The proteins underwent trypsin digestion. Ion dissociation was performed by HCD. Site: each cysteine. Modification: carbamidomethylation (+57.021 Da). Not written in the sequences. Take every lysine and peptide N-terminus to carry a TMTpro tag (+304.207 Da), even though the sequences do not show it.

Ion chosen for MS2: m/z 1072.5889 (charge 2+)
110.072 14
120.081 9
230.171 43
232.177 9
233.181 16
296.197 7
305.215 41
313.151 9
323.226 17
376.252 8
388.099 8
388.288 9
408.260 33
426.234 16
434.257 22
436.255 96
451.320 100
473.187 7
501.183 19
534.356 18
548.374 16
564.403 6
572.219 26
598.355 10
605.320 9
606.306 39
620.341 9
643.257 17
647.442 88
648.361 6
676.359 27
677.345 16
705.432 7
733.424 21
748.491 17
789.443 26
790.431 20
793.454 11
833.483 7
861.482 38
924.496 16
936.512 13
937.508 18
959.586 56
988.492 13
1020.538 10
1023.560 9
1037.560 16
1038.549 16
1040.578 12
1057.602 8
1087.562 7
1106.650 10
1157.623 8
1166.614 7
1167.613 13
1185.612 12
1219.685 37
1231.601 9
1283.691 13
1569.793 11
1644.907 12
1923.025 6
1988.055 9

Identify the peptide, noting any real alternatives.
MPSLQPVVMCVM[Oxidation]K
Certainty: good, 95%
Lower-ranked matches: none

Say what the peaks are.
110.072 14 n/a
120.081 9 n/a
230.171 43 n/a
232.177 9 n/a
233.181 16 n/a
296.197 7 int(PVV)
305.215 41 tag ion
313.151 9 n/a
323.226 17 n/a
376.252 8 n/a
388.099 8 n/a
388.288 9 n/a
408.260 33 a1
426.234 16 int(PSLQ)
434.257 22 n/a
436.255 96 b1
451.320 100 y1
473.187 7 n/a
501.183 19 n/a
534.356 18 y2-CH4SO
548.374 16 n/a
564.403 6 n/a
572.219 26 n/a
598.355 10 y2
605.320 9 n/a
606.306 39 n/a
620.341 9 b3
643.257 17 n/a
647.442 88 n/a
648.361 6 n/a
676.359 27 n/a
677.345 16 n/a
705.432 7 a4
733.424 21 b4
748.491 17 n/a
789.443 26 n/a
790.431 20 n/a
793.454 11 y4-CH4SO
833.483 7 a5
861.482 38 b5
924.496 16 y5-CH4SO
936.512 13 n/a
937.508 18 n/a
959.586 56 n/a
988.492 13 y5
1020.538 10 n/a
1023.560 9 y6-CH4SO
1037.560 16 n/a
1038.549 16 n/a
1040.578 12 b7-NH3
1057.602 8 b7
1087.562 7 y6
1106.650 10 n/a
1157.623 8 n/a
1166.614 7 n/a
1167.613 13 n/a
1185.612 12 n/a
1219.685 37 y8-CH4SO
1231.601 9 n/a
1283.691 13 y8
1569.793 11 n/a
1644.907 12 y12-CH4SO
1923.025 6 n/a
1988.055 9 n/a

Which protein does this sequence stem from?
Negative elongation factor B (NELFB, Q8WX92, Homo sapiens), residues 106 to 118.

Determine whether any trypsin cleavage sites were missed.
Zero.

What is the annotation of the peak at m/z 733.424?
The peak at m/z 733.424 is assigned to b4, which represents the first 4 residues (MPSL), charge 1+.